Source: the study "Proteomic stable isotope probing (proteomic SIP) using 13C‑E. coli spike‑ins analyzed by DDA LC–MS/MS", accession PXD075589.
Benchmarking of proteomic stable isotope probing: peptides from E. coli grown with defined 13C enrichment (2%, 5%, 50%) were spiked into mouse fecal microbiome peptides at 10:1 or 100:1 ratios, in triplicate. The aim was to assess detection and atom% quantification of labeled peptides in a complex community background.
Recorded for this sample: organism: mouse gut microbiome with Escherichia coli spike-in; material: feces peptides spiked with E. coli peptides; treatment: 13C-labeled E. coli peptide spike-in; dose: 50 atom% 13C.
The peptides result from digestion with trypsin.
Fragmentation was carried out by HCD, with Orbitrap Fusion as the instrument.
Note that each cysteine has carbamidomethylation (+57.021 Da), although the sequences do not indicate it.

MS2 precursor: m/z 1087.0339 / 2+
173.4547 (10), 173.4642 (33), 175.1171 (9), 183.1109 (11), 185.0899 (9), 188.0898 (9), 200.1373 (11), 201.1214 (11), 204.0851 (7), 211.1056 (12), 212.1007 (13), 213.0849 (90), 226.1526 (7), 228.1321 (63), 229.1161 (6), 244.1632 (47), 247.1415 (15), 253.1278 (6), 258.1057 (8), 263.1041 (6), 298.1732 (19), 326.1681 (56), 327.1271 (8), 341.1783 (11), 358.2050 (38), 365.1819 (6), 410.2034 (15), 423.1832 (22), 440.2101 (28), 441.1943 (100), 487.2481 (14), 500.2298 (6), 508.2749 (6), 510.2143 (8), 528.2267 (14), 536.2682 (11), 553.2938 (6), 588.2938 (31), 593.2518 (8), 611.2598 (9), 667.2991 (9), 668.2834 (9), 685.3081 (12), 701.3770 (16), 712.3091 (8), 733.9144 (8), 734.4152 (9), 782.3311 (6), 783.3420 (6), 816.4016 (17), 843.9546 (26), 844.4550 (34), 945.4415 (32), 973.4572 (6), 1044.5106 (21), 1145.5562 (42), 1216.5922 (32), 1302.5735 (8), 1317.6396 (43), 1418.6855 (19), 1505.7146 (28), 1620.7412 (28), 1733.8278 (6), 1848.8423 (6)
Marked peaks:
244.16 y2+ +PK
358.21 y3+ +N
487.25 y4+ +E
588.29 y5+ +T
701.38 y6+ +I
816.40 y7+ +D
945.44 y8+ +E
1044.51 y9+ +V
1145.56 y10+ +T
1216.59 y11+ +A
1317.64 y12+ +T
1418.69 y13+ +T
1505.71 y14+ +S
1620.74 y15+ +D
1733.83 y16+ +I
1848.84 y17+ +D
973.46 y18++ +P
228.13 b2+ +LN
440.21 b4+ +PD
553.29 b5+ +I
226.15 y2-H2O+
341.18 y3-NH3+
211.11 b2-NH3+
423.18 b4-NH3+
536.27 b5-NH3+
200.14 a2+
183.11 internal TV-H2O
185.09 internal PD-CO
201.12 internal TV
212.10 internal NP
213.08 internal PD
229.12 internal DI
326.17 internal PDI
327.13 internal NPD
441.19 internal PDID
528.23 internal PDIDS
Top hit: LNPDIDSTTATVEDITENPK [99%]
PTMs: none
Chemical formula: C91H149N23O38
Calculated monoisotopic mass: 2172.0434 Da
Mass error: +4.5 ppm
Cleavages seen: 17 of 19
Stretches of unproven order: L1-N2, P19-K20